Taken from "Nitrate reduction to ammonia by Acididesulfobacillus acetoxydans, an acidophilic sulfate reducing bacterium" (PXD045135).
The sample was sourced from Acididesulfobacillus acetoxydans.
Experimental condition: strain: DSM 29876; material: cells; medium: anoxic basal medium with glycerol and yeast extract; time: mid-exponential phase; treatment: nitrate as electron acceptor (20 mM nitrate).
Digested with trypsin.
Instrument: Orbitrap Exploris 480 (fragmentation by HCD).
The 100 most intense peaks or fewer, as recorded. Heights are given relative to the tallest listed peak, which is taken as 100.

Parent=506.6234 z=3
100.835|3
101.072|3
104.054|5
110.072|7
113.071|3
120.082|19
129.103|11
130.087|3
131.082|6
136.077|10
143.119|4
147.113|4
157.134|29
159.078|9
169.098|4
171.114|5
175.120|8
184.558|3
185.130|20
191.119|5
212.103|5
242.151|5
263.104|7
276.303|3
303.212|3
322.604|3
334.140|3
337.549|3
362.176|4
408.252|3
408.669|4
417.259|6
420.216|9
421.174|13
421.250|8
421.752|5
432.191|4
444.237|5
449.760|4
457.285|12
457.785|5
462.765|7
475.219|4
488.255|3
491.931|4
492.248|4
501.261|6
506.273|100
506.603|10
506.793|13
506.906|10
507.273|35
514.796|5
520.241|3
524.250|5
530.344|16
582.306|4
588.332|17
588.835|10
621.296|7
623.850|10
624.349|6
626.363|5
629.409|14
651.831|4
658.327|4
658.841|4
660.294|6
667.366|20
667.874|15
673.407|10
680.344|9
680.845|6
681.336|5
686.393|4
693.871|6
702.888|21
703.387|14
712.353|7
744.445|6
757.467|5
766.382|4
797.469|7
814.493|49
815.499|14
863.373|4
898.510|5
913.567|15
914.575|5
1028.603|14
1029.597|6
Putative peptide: IASAFDVGQVINRK 0.99
Mods: none | Share of listed intensity explained: 49% | Backbone bonds with an ion: 13 of 13 | From protein: 4-hydroxybenzoyl-CoA reductase subunit alpha (DEACI_1597, A0A8S0WN18) | Protein positions: 672-685 | Species: Acididesulfobacillus acetoxydans | Order not shown by the fragments: none
Labelled peaks: {"101.07": "Q immonium", "120.08": "F immonium", "129.10": "y(1)-H2O", "130.09": "y(1)-NH3", "131.08": "internal-AS-CO", "147.11": "y(1)", "157.13": "a(2)", "159.08": "internal-AS", "185.13": "b(2)", "263.10": "internal-FD", "303.21": "y(2)", "334.14": "internal-AFD", "362.18": "internal-FDV", "417.26": "y(3)", "421.17": "internal-SAFD", "457.29": "y(8)^2", "457.79": "y(8)^2 isotope", "514.80": "y(9)^2", "530.34": "y(4)", "588.33": "y(10)^2", "588.84": "y(10)^2 isotope", "623.85": "y(11)^2", "624.35": "y(11)^2 isotope", "629.41": "y(5)", "658.84": "y(12)-NH3^2", "667.37": "y(12)^2", "693.87": "y(13)-H2O^2", "702.89": "y(13)^2", "703.39": "y(13)^2 isotope", "757.47": "y(6)", "797.47": "y(7)-NH3", "814.49": "y(7)", "815.50": "y(7) isotope", "913.57": "y(8)", "914.58": "y(8) isotope", "1028.60": "y(9)", "1029.60": "y(9) isotope"}